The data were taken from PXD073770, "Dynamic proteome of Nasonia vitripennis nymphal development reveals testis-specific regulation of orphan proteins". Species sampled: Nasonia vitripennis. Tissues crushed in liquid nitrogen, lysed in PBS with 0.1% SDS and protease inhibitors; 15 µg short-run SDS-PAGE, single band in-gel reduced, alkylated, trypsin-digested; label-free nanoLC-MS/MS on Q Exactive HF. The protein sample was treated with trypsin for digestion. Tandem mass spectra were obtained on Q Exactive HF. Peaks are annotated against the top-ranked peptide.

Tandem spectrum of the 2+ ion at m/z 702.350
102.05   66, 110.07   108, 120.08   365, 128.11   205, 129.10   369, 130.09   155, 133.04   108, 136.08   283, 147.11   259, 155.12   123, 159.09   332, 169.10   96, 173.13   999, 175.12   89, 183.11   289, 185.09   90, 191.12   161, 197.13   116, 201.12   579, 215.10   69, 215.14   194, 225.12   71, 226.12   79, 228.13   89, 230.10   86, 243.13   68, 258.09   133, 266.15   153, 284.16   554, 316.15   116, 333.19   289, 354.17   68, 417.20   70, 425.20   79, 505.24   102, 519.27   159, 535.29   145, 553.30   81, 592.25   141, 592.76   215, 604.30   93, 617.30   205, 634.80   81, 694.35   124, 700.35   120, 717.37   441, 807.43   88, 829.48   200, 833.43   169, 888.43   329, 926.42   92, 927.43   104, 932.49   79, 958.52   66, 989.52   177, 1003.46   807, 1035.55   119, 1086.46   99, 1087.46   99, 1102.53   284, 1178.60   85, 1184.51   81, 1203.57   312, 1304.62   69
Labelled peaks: 129.10 y1-H2O; 130.09 y1-NH3; 147.11 y1; 159.09 imm. W; 173.13 a2; 183.11 b2-H2O; 201.12 b2; 215.10 internal-VD; 284.16 b3-H2O; 333.19 y2; 417.20 internal-TTVD; 519.27 y3; 717.37 y5; 888.43 y7; 1003.46 y8; 1102.53 y9; 1203.57 y10; 1304.62 y11
Likeliest peptide: VTTVDGNPTWWK - firm
Chemical formula: C65H94N16O19; Share of listed intensity explained: 53%; Bonds covered: 9 of 11; Protein match: Neprilysin-2 (100115299, A0A7M7H5N6); Protein's organism: Nasonia vitripennis